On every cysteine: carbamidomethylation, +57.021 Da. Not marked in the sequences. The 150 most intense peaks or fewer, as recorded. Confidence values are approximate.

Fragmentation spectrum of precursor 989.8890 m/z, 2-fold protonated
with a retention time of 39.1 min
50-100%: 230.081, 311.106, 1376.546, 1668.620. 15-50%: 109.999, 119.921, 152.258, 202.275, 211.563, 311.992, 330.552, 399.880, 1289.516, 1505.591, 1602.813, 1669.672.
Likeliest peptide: YM[Oxidation]YESSESDTYMETAR
Assignment confidence: 90%
Precursor error: +1.3 ppm; Matched intensity: 33%; Bonds covered: 4 of 15; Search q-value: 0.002; Neutral mass: 1977.763 Da
Ions assigned: 311.106 b2, 1289.516 y11, 1376.546 y12, 1505.591 y13

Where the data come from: Digested with trypsin. MS instrument: Q Exactive | fragmentation: HCD.